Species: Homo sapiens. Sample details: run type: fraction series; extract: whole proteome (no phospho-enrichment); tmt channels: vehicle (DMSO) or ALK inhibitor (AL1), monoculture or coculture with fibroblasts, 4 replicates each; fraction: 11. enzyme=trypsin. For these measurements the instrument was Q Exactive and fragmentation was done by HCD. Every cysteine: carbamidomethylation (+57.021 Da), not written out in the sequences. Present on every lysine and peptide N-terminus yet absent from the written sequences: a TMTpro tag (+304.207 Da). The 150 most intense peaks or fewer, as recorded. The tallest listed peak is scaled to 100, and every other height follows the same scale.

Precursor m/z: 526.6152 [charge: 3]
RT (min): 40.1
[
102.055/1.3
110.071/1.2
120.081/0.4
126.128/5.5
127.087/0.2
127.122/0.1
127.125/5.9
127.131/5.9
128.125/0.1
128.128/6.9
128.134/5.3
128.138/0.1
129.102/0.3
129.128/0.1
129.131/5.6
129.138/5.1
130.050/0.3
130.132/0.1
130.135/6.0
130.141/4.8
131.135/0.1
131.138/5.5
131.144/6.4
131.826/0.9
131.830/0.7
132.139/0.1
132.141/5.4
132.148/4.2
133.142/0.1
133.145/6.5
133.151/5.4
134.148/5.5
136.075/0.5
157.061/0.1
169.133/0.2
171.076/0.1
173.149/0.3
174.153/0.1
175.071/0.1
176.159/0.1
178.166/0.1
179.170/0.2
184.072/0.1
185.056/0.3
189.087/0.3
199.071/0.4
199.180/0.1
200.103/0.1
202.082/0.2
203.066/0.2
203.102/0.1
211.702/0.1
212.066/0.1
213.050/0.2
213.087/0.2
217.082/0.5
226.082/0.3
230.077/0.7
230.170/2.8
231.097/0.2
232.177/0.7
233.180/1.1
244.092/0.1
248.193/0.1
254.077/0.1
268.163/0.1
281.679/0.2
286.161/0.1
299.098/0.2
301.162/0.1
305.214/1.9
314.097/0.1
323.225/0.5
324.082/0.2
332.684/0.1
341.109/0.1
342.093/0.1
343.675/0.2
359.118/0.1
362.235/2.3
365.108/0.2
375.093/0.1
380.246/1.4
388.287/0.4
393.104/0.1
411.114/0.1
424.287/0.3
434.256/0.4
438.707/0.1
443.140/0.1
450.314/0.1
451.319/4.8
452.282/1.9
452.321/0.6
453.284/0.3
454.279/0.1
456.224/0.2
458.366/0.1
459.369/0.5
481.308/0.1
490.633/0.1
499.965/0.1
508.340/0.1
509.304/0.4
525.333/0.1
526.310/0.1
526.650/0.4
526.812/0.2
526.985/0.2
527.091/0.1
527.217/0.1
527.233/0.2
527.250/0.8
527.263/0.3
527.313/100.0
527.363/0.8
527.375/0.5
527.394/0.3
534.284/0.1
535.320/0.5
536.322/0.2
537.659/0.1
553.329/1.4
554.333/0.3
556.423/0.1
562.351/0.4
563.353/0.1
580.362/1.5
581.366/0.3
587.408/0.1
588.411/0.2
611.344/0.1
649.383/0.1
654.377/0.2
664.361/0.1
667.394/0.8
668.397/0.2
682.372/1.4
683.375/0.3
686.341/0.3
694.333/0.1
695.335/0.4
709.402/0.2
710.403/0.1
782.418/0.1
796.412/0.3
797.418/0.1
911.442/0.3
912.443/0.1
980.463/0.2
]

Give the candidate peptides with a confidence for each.
FTENDSEK
Match confidence: secure, 99%

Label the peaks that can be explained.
[(128.128, "tag reporter"), (133.145, "tag reporter"), (131.144, "tag reporter"), (130.135, "tag reporter"), (127.125, "tag reporter"), (127.131, "tag reporter"), (129.131, "tag reporter"), (126.128, "tag reporter"), (131.138, "tag reporter"), (134.148, "tag reporter"), (132.141, "tag reporter"), (133.151, "tag reporter"), (128.134, "tag reporter"), (129.138, "tag reporter"), (451.319, "y1"), (130.141, "tag reporter"), (132.148, "tag reporter"), (452.282, "b1"), (305.214, "intact tag"), (580.362, "y2"), (553.329, "b2"), (682.372, "b3"), (102.055, "Imm-E"), (667.394, "y3"), (452.321, "y1 iso1"), (535.320, "b2-H2O"), (562.351, "y2-H2O"), (120.081, "Imm-F"), (911.442, "b5"), (796.412, "b4"), (683.375, "b3 iso1"), (581.366, "y2 iso1"), (554.333, "b2 iso1"), (424.287, "a1"), (453.284, "b1 iso1"), (654.377, "a3"), (281.679, "y2-H2O++"), (980.463, "b6-H2O"), (536.322, "b2-H2O iso1"), (668.397, "y3 iso1"), (912.443, "b5 iso1"), (782.418, "y4"), (128.125, "tag reporter"), (133.142, "tag reporter"), (341.109, "int. END-H2O"), (664.361, "b3-H2O"), (130.132, "tag reporter"), (129.128, "tag reporter"), (131.135, "tag reporter"), (128.138, "tag reporter"), (649.383, "y3-H2O"), (132.139, "tag reporter"), (563.353, "y2-H2O iso1"), (127.122, "tag reporter"), (359.118, "int. END"), (797.418, "b4 iso1")]

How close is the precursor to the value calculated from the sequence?
Theory gives m/z 526.6149; the error is then +0.5 ppm.